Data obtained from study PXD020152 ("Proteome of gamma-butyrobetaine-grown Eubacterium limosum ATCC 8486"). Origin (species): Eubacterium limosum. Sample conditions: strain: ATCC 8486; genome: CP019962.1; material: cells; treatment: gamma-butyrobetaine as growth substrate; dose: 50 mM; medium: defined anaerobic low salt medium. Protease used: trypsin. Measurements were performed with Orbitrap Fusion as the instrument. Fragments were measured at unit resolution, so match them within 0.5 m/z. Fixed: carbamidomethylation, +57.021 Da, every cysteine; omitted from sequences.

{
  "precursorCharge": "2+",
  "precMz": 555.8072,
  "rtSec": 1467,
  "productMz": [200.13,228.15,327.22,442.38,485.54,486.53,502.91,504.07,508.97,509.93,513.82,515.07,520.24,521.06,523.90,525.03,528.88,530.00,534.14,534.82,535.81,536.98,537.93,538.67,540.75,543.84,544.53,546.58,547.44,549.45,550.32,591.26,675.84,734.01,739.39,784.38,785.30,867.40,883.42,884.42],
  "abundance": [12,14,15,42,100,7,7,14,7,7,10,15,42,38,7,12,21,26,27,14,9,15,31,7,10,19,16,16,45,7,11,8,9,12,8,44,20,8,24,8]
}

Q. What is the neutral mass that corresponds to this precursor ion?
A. The calculation (m/z − 1.00728) × 2 returns 1109.600 Da.

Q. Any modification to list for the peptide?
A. None.

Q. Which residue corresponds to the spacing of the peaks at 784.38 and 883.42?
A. The gap comes to 99.04. The residue that fits is valine (V), residue mass 99.07.

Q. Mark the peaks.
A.
784.38,y7
883.42,y8
442.38,y8(2+)
228.15,b2
327.22,b3
739.39,b7
867.40,b8
200.13,a2
785.30,y7 M+1
884.42,y8 M+1

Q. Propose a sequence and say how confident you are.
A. NLVGAFHQPK, 99%

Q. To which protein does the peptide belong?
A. 3-dehydroquinate synthase (aroB, A0AAC9QQY9), residues 154 to 163.